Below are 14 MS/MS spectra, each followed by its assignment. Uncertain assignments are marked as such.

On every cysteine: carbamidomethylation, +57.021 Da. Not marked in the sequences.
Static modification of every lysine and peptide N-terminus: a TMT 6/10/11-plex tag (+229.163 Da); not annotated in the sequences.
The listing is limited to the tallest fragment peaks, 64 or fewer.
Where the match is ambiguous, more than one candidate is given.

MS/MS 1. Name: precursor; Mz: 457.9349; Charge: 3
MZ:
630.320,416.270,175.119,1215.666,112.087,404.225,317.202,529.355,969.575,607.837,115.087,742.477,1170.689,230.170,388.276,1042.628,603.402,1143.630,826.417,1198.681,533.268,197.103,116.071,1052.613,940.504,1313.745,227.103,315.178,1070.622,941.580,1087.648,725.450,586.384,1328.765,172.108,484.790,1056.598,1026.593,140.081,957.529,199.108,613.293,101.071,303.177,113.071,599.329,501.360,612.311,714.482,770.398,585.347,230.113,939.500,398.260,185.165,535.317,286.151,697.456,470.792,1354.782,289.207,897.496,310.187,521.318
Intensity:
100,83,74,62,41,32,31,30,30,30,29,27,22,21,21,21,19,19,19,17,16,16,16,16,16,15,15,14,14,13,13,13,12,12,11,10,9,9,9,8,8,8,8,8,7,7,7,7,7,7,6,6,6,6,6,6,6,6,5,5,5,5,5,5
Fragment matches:
- y1+, 175.12
- y2+, 303.18
- y3+, 404.23
- y4+, 533.27
- y5+, 630.32
- b1+, 317.20
- b2+, 416.27
- b3+, 529.36
- b5+, 742.48
- b7++, 484.79
- b8++, 535.32
- y2-NH3+, 286.15
- y5-H2O+, 612.31
- y5-NH3+, 613.29
- y7-NH3+, 826.42
- y8-NH3+, 939.50
- b2-H2O+, 398.26
- b5-NH3+, 725.45
- a1+, 289.21
- a2+, 388.28
- a3+, 501.36
- a5+, 714.48
- int PE-CO, 199.11
- int PE, 227.10
- int TQ, 230.11
- Q immonium, 101.07
- R-NH3 immonium, 112.09
- intact tag, 230.17
Peptide: SVIGRPETQR
Confidence in the match: almost certain, 99%
Not ruled out: none close
Elemental formula: C55[13C]4H103N18[15N]O18; Residues the ladder does not order: G4-R5

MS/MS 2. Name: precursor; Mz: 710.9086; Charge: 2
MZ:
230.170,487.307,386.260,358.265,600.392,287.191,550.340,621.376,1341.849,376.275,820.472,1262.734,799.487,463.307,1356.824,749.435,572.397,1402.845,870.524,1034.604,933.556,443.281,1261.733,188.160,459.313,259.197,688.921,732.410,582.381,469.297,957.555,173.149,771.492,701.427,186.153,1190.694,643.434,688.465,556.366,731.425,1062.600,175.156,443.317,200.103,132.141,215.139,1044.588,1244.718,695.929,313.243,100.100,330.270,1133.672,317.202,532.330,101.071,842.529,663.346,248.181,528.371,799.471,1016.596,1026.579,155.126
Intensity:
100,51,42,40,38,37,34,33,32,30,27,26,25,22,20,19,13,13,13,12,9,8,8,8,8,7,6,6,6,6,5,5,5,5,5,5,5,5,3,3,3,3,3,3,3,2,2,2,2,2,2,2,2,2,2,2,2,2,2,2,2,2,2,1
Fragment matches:
- y1+, 376.28
- y1-H2O+, 358.27
- y2-H2O+, 459.31
- intact tag, 230.17
Peptide: NALSDDVTK
Confidence in the match: about even, 60%
Not ruled out: other [about even, 40%]

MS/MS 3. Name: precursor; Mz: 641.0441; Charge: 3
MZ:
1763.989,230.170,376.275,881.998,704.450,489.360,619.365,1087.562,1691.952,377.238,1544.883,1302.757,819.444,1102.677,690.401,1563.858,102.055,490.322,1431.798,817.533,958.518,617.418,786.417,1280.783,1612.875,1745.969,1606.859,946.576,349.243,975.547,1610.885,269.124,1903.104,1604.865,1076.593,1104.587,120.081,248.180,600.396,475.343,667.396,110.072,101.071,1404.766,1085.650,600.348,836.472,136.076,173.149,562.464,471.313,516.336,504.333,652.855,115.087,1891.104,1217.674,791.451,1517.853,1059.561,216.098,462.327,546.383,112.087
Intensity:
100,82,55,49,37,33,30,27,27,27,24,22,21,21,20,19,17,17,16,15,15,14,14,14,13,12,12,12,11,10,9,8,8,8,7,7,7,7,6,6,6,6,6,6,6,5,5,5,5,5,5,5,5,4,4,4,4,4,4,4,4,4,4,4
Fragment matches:
- y1+, 376.28
- y2+, 489.36
- y3+, 617.42
- y4+, 704.45
- y5+, 817.53
- y6+, 946.58
- y7+, 1102.68
- y9+, 1302.76
- y10+, 1431.80
- y11+, 1544.88
- b1+, 377.24
- b2+, 490.32
- b3+, 619.37
- b4+, 690.40
- b5+, 819.44
- b6+, 975.55
- b7+, 1104.59
- b8+, 1217.67
- b9++, 652.86
- y3-NH3+, 600.40
- y7-NH3+, 1085.65
- b6-NH3+, 958.52
- b7-NH3+, 1087.56
- a1+, 349.24
- a2+, 462.33
- a5+, 791.45
- a7+, 1076.59
- int SQ, 216.10
- Q immonium, 101.07
- E immonium, 102.06
- R-NH3 immonium, 112.09
- F immonium, 120.08
- intact tag, 230.17
Peptide: FIEAERELSQLK
Confidence in the match: almost certain, 99%
Not ruled out: none close
Elemental formula: C81[13C]8H147N19[15N]2O25; Residues the ladder does not order: none

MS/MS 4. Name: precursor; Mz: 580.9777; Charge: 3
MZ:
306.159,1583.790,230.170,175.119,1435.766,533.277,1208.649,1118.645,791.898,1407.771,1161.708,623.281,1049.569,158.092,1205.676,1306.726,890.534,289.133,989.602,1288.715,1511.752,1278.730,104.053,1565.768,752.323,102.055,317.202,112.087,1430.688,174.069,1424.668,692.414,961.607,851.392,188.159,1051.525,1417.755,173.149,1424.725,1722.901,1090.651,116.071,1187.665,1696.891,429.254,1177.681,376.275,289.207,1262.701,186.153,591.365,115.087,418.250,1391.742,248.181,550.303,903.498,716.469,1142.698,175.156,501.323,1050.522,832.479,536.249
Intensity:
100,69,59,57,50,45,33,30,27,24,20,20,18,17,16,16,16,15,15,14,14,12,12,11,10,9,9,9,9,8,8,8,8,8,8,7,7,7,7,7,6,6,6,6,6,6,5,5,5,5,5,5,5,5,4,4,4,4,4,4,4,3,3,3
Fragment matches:
- y1+, 175.12
- y2+, 306.16
- y4+, 536.25
- y5+, 623.28
- y6+, 752.32
- y7+, 851.39
- y8+, 1208.65
- y10+, 1424.73
- b1+, 317.20
- b2+, 418.25
- b3+, 533.28
- b4+, 890.53
- b5+, 989.60
- b6+, 1118.65
- b7+, 1205.68
- b8+, 1306.73
- b9+, 1435.77
- y1-NH3+, 158.09
- y2-NH3+, 289.13
- b7-H2O+, 1187.67
- b8-H2O+, 1288.72
- b9-H2O+, 1417.76
- a1+, 289.21
- a5+, 961.61
- a6+, 1090.65
- a7+, 1177.68
- a8+, 1278.73
- a9+, 1407.77
- E immonium, 102.06
- M immonium, 104.05
- R-NH3 immonium, 112.09
- intact tag, 230.17
Peptide: STDKVESTEMR
Confidence in the match: almost certain, 99%
Not ruled out: none close
Elemental formula: C66[13C]8H127N17[15N]2O26S; Residues the ladder does not order: none

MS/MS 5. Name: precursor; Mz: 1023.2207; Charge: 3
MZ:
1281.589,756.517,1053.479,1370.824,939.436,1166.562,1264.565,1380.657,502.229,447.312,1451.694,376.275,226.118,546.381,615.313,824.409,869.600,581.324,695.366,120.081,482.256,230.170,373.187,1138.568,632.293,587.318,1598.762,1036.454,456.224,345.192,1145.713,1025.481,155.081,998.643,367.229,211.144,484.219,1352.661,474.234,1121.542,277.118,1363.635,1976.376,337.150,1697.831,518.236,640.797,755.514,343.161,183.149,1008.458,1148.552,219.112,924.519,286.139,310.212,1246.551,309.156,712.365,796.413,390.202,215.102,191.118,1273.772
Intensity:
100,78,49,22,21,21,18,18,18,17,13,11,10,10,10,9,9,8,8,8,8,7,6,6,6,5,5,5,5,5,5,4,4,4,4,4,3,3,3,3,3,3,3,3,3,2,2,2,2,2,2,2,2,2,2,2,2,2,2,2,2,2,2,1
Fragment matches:
- y1+, 376.28
- y2+, 447.31
- y3+, 546.38
- y5+, 756.52
- y6+, 869.60
- y7+, 998.64
- y8+, 1145.71
- y10+, 1273.77
- y11+, 1370.82
- b1+, 367.23
- b2+, 482.26
- b3+, 581.32
- b4+, 695.37
- b5+, 824.41
- b6+, 939.44
- b7+, 1053.48
- b8+, 1166.56
- b9+, 1281.59
- b10+, 1380.66
- b11+, 1451.69
- b12+, 1598.76
- b13+, 1697.83
- b7-NH3+, 1036.45
- b7-H2O++, 518.24
- b8-H2O+, 1148.55
- b9-NH3+, 1264.57
- b9-H2O++, 632.29
- b10-NH3+, 1363.64
- a5+, 796.41
- a7+, 1025.48
- a8+, 1138.57
- a10+, 1352.66
- int PG, 155.08
- int IP-CO, 183.15
- int AF-CO, 191.12
- int IP, 211.14
- int DV, 215.10
- int AF, 219.11
- int PGA, 226.12
- int FE, 277.12
- int DVA, 286.14
- int PLV, 310.21
- int VNE, 343.16
- int PGAF, 373.19
- int FEI, 390.20
- int PGAFE, 502.23
- int PGAFEI, 615.31
- F immonium, 120.08
- intact tag, 230.17
Peptide: HDVNEDNIDVAFVPGAFEIPLVAK
Confidence in the match: almost certain, 99%
Not ruled out: none close
Elemental formula: C135[13C]8H221N31[15N]2O41; Residues the ladder does not order: G15-A16, P20-L21

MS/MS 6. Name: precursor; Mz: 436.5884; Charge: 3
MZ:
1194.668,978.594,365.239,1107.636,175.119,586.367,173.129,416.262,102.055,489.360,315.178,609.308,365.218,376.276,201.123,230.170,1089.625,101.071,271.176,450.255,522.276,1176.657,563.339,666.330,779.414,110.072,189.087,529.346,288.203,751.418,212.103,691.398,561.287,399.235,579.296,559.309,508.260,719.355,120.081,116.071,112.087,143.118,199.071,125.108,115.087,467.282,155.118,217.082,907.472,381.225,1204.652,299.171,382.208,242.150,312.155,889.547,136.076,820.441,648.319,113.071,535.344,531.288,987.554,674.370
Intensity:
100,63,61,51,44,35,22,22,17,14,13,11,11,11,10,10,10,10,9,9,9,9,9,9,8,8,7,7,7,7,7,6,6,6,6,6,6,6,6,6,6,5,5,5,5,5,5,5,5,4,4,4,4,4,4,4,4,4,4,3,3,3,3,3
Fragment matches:
- y1+, 175.12
- y2+, 288.20
- y3+, 416.26
- y4+, 529.35
- y5+, 586.37
- b5+, 779.41
- y2-NH3+, 271.18
- y3-NH3+, 399.24
- a5+, 751.42
- Q immonium, 101.07
- E immonium, 102.06
- R-NH3 immonium, 112.09
- Y immonium, 136.08
- intact tag, 230.17
Peptide: LSEYGLQLR
Confidence in the match: almost certain, 99%
Not ruled out: none close
Elemental formula: C56[13C]4H99N14[15N]O17; Residues the ladder does not order: L1-Y4

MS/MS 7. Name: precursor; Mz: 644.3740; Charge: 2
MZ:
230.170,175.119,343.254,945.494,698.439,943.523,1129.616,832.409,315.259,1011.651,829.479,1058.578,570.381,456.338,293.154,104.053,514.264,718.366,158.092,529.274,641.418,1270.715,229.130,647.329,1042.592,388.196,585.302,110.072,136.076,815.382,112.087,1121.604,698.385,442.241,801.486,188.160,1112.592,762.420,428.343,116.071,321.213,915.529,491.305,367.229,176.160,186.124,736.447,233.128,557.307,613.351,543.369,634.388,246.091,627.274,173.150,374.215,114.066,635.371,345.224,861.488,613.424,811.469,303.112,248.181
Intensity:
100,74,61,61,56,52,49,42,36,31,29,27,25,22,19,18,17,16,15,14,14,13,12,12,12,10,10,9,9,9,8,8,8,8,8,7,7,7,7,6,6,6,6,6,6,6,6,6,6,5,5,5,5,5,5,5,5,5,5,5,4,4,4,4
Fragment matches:
- y1+, 175.12
- y3+, 345.22
- y6+, 647.33
- y7+, 718.37
- y8+, 832.41
- y9+, 945.49
- b1+, 343.25
- b2+, 456.34
- b3+, 570.38
- b4+, 641.42
- b5+, 698.44
- b6+, 829.48
- b7+, 943.52
- b8+, 1042.59
- y1-NH3+, 158.09
- y2-NH3+, 229.13
- y4-NH3+, 442.24
- y8-NH3+, 815.38
- b6-H2O+, 811.47
- a1+, 315.26
- a2+, 428.34
- a4+, 613.42
- a6+, 801.49
- a7+, 915.53
- p-H2O++, 635.37
- int MN, 246.09
- int GMN, 303.11
- M immonium, 104.05
- R-NH3 immonium, 112.09
- intact tag, 230.17
Peptide: LINAGMNVAR
Confidence in the match: almost certain, 99%
Not ruled out: none close
Elemental formula: C52[13C]4H99N16[15N]O15S; Residues the ladder does not order: none

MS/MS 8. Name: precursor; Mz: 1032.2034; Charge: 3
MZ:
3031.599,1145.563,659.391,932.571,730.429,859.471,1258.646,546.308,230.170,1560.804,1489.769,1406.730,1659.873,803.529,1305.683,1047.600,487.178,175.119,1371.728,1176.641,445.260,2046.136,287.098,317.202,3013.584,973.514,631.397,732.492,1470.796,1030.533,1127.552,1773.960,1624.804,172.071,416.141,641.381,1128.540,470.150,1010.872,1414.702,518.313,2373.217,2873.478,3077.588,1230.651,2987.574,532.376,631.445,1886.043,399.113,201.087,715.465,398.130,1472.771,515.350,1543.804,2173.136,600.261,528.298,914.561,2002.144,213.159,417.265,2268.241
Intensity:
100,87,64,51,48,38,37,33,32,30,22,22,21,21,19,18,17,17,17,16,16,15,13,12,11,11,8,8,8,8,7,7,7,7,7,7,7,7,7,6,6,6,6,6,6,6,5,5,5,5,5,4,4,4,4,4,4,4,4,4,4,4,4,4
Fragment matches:
- y1+, 175.12
- y2+, 532.38
- y3+, 631.45
- y4+, 732.49
- y5+, 803.53
- y6+, 932.57
- y7+, 1047.60
- y8+, 1176.64
- y9+, 1305.68
- y10+, 1406.73
- y12+, 1624.80
- b1+, 317.20
- b2+, 445.26
- b3+, 546.31
- b4+, 659.39
- b5+, 730.43
- b6+, 859.47
- b7+, 973.51
- b8+, 1030.53
- b9+, 1145.56
- b10+, 1258.65
- b11+, 1371.73
- b12+, 1470.80
- y2-NH3+, 515.35
- y4-NH3+, 715.47
- y6-H2O+, 914.56
- y11-CH4SO+, 1489.77
- y12-CH4SO+, 1560.80
- y13-CH4SO+, 1659.87
- y15-CH4SO+, 1886.04
- b3-H2O+, 528.30
- b4-H2O+, 641.38
- b9-H2O+, 1127.55
- b9-NH3+, 1128.54
- a2+, 417.27
- a3+, 518.31
- a4+, 631.40
- a10+, 1230.65
- p-CH4SO+++, 1010.87
- int NG, 172.07
- int AE, 201.09
- int IV, 213.16
- int NGD, 287.10
- int ENGD, 416.14
- intact tag, 230.17
Peptide: SQTIAENGDIIVAM(ox)TEEDEATVKR
Confidence in the match: almost certain, 99%
Not ruled out: none close
Elemental formula: C124[13C]8H222N32[15N]2O48S; Residues the ladder does not order: A13-M14

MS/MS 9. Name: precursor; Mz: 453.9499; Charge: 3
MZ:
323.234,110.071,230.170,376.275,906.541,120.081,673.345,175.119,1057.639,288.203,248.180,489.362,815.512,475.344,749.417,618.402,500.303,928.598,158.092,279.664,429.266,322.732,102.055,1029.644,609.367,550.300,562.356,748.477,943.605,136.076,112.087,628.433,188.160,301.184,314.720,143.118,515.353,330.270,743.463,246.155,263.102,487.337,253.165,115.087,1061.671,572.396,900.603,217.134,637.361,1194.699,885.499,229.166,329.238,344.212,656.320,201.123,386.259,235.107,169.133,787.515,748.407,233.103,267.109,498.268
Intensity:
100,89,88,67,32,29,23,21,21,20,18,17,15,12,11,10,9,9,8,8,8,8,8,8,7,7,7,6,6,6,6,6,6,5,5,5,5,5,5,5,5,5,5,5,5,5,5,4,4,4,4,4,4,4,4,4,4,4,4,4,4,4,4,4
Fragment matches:
- y1+, 376.28
- y2+, 475.34
- b3++, 279.66
- b4+, 673.35
- b6+, 885.50
- b4-NH3+, 656.32
- R-NH3 immonium, 112.09
- intact tag, 230.17
Peptide: RGDDLVVK
Confidence in the match: highly likely, 90%
Not ruled out: none close
Elemental formula: C54[13C]8H108N14[15N]2O17; Residues the ladder does not order: R1-D3, L5-V6

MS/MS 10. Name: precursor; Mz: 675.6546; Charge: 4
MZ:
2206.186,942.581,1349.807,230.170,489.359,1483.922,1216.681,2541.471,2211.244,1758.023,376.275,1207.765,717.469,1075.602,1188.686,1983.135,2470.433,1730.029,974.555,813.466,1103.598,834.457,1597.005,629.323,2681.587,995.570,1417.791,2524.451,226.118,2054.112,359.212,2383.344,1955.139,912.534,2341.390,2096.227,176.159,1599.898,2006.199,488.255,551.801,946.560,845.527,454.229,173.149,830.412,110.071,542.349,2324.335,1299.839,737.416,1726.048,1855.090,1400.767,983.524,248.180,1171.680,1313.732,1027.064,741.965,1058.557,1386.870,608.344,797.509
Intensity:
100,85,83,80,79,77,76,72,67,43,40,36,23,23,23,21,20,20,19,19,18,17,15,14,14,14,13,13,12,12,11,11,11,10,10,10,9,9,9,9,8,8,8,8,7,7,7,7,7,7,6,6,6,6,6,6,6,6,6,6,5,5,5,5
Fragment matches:
- y1+, 376.28
- y2+, 489.36
- y4+, 717.47
- y6+, 942.58
- y7+, 1299.84
- y8+, 1386.87
- y9+, 1483.92
- y10+, 1597.01
- y11+, 1726.05
- y14+, 2341.39
- b1+, 359.21
- b2+, 488.26
- b4+, 974.56
- b5+, 1103.60
- b6+, 1216.68
- b7+, 1313.73
- b8+, 1400.77
- b9+, 1758.02
- b10+, 1855.09
- b11+, 1983.14
- b12+, 2096.23
- b13+, 2211.24
- b14+, 2324.34
- a4+, 946.56
- a5+, 1075.60
- a6+, 1188.69
- a9+, 1730.03
- a11+, 1955.14
- int PQ, 226.12
- int PQID, 454.23
- int PSK, 542.35
- intact tag, 230.17
Peptide: EEKEEIPSKPQIDIK
Confidence in the match: almost certain, 99%
Not ruled out: none close
Elemental formula: C110[13C]16H211N23[15N]4O36; Residues the ladder does not order: K3-E4

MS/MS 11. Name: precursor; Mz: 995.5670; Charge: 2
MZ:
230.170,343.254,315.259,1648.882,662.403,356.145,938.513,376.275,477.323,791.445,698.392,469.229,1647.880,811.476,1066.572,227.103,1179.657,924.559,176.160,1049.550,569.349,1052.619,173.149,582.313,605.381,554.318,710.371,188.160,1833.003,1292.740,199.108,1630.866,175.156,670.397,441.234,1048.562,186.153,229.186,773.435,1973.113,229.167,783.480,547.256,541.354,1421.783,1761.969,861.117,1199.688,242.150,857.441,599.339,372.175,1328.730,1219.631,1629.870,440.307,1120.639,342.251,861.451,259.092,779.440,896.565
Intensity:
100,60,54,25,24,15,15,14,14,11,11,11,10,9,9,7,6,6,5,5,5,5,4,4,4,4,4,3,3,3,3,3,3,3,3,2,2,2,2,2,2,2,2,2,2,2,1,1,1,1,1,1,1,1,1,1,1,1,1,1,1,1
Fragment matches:
- y1+, 376.28
- y2+, 477.32
- y3+, 605.38
- y4+, 662.40
- y5+, 791.45
- y6+, 938.51
- y7+, 1066.57
- y8+, 1179.66
- y9+, 1292.74
- y10+, 1421.78
- y12+, 1647.88
- b1+, 343.25
- b2+, 440.31
- b3+, 569.35
- b4+, 698.39
- b5+, 811.48
- b6+, 924.56
- b7+, 1052.62
- b8+, 1199.69
- b9+, 1328.73
- y5-H2O+, 773.44
- y7-H2O+, 1048.56
- y7-NH3+, 1049.55
- y12-H2O+, 1629.87
- a1+, 315.26
- a3+, 541.35
- a4+, 670.40
- a5+, 783.48
- a6+, 896.57
- int PE-CO, 199.11
- int PE, 227.10
- int LQ, 242.15
- int EE, 259.09
- int PEE, 356.15
- int EEL, 372.18
- int PEEL, 469.23
- int PEELL, 582.31
- int PEELLQ, 710.37
- intact tag, 230.17
Peptide: IPEELLQFEGQTK
Confidence in the match: almost certain, 99%
Not ruled out: none close
Elemental formula: C85[13C]8H150N18[15N]2O27; Residues the ladder does not order: none

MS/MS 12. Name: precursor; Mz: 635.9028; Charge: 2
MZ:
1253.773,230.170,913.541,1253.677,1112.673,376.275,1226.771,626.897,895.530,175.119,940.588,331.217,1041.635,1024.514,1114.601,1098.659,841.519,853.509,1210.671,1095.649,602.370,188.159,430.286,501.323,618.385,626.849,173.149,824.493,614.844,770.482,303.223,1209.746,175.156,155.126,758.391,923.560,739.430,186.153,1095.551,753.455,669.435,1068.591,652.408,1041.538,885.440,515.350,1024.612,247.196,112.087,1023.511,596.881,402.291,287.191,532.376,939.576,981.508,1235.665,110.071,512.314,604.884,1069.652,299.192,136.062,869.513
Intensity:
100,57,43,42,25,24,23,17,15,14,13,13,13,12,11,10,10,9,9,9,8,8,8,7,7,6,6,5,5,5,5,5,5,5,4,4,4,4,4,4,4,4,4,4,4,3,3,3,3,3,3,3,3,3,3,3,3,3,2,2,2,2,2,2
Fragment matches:
- y1+, 376.28
- y2+, 532.38
- y3+, 669.44
- y4+, 770.48
- y5+, 841.52
- y6+, 940.59
- b1+, 331.22
- b2+, 430.29
- b3+, 501.32
- b4+, 602.37
- b5+, 739.43
- b6+, 895.53
- y2-NH3+, 515.35
- y3-NH3+, 652.41
- y4-NH3+, 753.46
- y5-NH3+, 824.49
- y6-NH3+, 923.56
- a1+, 303.22
- a2+, 402.29
- p-H2O++, 626.90
- H immonium, 110.07
- R-NH3 immonium, 112.09
- intact tag, 230.17
Peptide: TVATHRK
Confidence in the match: almost certain, 99%
Not ruled out: none close
Elemental formula: C50[13C]8H101N15[15N]2O14; Residues the ladder does not order: none

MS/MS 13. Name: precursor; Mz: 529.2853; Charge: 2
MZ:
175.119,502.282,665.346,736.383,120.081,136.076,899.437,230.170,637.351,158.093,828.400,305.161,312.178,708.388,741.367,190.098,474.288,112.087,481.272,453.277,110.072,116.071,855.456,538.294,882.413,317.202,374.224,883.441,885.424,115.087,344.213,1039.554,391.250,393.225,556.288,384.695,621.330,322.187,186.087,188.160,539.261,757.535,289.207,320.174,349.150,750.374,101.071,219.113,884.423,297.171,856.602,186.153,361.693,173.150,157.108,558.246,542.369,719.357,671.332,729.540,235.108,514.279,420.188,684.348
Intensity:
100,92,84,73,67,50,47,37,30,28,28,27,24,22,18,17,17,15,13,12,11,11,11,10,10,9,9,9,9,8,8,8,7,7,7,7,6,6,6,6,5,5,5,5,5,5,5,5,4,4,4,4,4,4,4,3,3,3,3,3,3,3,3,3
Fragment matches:
- y1+, 175.12
- y2+, 322.19
- y3+, 393.23
- y4+, 556.29
- y5+, 684.35
- y6+, 741.37
- b1+, 317.20
- b2+, 374.22
- b3+, 502.28
- b4+, 665.35
- b5+, 736.38
- y1-H2O+, 157.11
- y1-NH3+, 158.09
- y2-NH3+, 305.16
- y4-NH3+, 539.26
- b5-NH3+, 719.36
- a1+, 289.21
- a3+, 474.29
- a4+, 637.35
- a5+, 708.39
- int GQ, 186.09
- int AF, 219.11
- int YA, 235.11
- int GQY, 349.15
- int GQYA, 420.19
- Q immonium, 101.07
- R-NH3 immonium, 112.09
- F immonium, 120.08
- Y immonium, 136.08
- intact tag, 230.17
Peptide: SGQYAFR
Confidence in the match: almost certain, 99%
Not ruled out: none close
Elemental formula: C45[13C]4H73N12[15N]O13; Residues the ladder does not order: none

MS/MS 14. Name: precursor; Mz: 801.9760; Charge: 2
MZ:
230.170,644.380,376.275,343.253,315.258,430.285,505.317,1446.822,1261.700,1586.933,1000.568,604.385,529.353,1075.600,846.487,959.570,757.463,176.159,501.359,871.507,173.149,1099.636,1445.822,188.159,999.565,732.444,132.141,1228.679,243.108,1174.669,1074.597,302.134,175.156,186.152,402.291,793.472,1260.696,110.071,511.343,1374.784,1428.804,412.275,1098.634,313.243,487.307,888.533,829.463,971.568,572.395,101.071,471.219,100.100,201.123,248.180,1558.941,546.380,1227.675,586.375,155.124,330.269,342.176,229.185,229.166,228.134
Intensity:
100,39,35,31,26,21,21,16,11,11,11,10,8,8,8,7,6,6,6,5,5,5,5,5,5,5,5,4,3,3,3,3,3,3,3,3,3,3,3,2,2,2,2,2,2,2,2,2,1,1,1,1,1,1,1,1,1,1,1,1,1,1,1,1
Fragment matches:
- y1+, 376.28
- y2+, 505.32
- y3+, 604.39
- y4+, 732.44
- y5+, 846.49
- y6+, 959.57
- y7+, 1074.60
- y9+, 1260.70
- b1+, 343.25
- b2+, 430.29
- b3+, 529.35
- b4+, 644.38
- b5+, 757.46
- b6+, 871.51
- b7+, 999.57
- b8+, 1098.63
- b9+, 1227.68
- y2-H2O+, 487.31
- y3-H2O+, 586.38
- y5-NH3+, 829.46
- b2-H2O+, 412.28
- b3-H2O+, 511.34
- a1+, 315.26
- a2+, 402.29
- a3+, 501.36
- a7+, 971.57
- int IN, 228.13
- int NQ, 243.11
- int SVD, 302.13
- int NQV, 342.18
- int DINQ, 471.22
- Q immonium, 101.07
- intact tag, 230.17
Peptide: ISVDINQVEK
Confidence in the match: almost certain, 99%
Not ruled out: none close
Elemental formula: C65[13C]8H125N15[15N]2O22; Residues the ladder does not order: none

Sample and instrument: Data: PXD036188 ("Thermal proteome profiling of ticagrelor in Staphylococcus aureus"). This sample is of Staphylococcus aureus origin. Proteins were digested with trypsin. Which instrument? Q Exactive.